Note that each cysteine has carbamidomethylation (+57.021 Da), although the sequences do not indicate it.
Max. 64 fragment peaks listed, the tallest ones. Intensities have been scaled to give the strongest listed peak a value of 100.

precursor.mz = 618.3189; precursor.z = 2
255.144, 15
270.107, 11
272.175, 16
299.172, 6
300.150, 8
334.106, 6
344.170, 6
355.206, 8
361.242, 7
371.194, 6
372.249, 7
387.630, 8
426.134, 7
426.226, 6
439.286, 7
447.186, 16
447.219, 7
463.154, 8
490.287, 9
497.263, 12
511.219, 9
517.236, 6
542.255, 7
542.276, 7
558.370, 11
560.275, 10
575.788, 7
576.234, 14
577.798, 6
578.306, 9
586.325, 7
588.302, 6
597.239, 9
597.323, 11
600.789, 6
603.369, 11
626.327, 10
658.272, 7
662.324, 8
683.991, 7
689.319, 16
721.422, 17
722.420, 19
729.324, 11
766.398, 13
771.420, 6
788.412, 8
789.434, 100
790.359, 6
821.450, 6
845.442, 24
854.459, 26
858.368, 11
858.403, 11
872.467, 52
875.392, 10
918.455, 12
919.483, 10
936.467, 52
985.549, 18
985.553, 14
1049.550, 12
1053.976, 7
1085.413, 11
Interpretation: WIM[+15.9949]GEIELTK - 0.99
Formula: C56H90N12O17S
Mass error: -2.8 ppm
Bond coverage: 6 of 9
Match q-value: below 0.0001
Residues the ladder does not order: G4-E5, L8-K10
Peaks accounted for:
255.144, 15 n/a
270.107, 11 n/a
272.175, 16 a2
299.172, 6 n/a
300.150, 8 n/a
334.106, 6 int(M[+15.9949]GE)
344.170, 6 n/a
355.206, 8 n/a
361.242, 7 y3
371.194, 6 n/a
372.249, 7 n/a
387.630, 8 n/a
426.134, 7 n/a
426.226, 6 n/a
439.286, 7 n/a
447.186, 16 int(IM[+15.9949]GE)
447.219, 7 n/a
463.154, 8 n/a
490.287, 9 y4
497.263, 12 n/a
511.219, 9 n/a
517.236, 6 n/a
542.255, 7 n/a
542.276, 7 n/a
558.370, 11 n/a
560.275, 10 n/a
575.788, 7 n/a
576.234, 14 n/a
577.798, 6 n/a
578.306, 9 n/a
586.325, 7 n/a
588.302, 6 n/a
597.239, 9 n/a
597.323, 11 n/a
600.789, 6 n/a
603.369, 11 y5
626.327, 10 n/a
658.272, 7 n/a
662.324, 8 n/a
683.991, 7 n/a
689.319, 16 n/a
721.422, 17 n/a
722.420, 19 n/a
729.324, 11 n/a
766.398, 13 n/a
771.420, 6 y7-H2O
788.412, 8 n/a
789.434, 100 y7
790.359, 6 n/a
821.450, 6 n/a
845.442, 24 n/a
854.459, 26 n/a
858.368, 11 n/a
858.403, 11 n/a
872.467, 52 y8-CH4SO
875.392, 10 b7
918.455, 12 y8-H2O
919.483, 10 n/a
936.467, 52 y8
985.549, 18 n/a
985.553, 14 y9-CH4SO
1049.550, 12 y9
1053.976, 7 n/a
1085.413, 11 n/a

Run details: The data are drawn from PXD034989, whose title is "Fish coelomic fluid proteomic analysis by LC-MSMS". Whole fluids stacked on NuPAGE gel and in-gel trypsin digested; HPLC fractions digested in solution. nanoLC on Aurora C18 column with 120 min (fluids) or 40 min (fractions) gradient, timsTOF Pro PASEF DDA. The protease here was trypsin. Mass spectrometer used: timsTOF Pro.